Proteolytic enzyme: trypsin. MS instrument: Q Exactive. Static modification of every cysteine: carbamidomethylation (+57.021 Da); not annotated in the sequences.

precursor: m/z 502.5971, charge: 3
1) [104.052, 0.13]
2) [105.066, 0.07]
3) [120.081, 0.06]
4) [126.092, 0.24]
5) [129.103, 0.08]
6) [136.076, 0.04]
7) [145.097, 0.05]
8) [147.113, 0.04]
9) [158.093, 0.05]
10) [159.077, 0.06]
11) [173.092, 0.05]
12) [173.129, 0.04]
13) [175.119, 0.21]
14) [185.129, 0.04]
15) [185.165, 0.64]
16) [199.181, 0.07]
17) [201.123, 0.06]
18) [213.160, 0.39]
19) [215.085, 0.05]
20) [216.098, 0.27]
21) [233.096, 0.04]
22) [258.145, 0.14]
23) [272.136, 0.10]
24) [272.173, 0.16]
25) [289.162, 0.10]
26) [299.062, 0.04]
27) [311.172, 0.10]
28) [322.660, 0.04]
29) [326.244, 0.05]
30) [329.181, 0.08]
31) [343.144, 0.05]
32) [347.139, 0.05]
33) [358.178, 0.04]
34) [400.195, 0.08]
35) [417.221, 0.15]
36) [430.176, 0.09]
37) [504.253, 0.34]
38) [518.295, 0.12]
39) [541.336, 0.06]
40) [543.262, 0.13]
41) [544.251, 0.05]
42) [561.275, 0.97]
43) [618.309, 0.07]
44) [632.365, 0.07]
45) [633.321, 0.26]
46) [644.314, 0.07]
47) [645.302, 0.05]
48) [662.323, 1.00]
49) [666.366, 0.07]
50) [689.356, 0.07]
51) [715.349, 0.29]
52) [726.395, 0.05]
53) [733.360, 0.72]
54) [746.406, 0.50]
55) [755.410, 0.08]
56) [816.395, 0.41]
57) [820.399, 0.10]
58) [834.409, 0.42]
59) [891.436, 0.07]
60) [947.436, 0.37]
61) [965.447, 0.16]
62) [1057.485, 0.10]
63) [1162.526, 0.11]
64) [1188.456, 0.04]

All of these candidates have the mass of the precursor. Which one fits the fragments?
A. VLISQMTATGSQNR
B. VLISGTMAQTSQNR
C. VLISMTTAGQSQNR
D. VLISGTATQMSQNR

Result: A, VLISQMTATGSQNR.

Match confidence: firm, 99%
Explained peaks: 104.052 immonium M, 145.097 internal-TA-CO, 158.093 y(1)-NH3, 159.077 internal-TG, 173.092 internal-TA, 173.129 internal-IS-CO, 175.119 y(1), 185.165 a(2), 201.123 internal-IS, 213.160 b(2), 215.085 internal-MT-H2O, 216.098 internal-SQ, 233.096 internal-MT, 272.136 y(2)-NH3, 289.162 y(2), 311.172 internal-ISQ-H2O, 322.660 y(6)-H2O++, 326.244 b(3), 329.181 internal-ISQ, 347.139 internal-SQM, 358.178 y(7)-H2O++, 400.195 y(3)-NH3, 417.221 y(3), 504.253 y(4), 541.336 b(5), 543.262 y(5)-H2O, 544.251 y(5)-NH3, 561.275 y(5), 644.314 y(6)-H2O, 645.302 y(6)-NH3, 662.323 y(6), 715.349 y(7)-H2O, 733.360 y(7), 755.410 b(7)-H2O, 816.395 y(8)-H2O, 834.409 y(8), 947.436 y(9)-H2O, 965.447 y(9), 1162.526 y(11)-H2O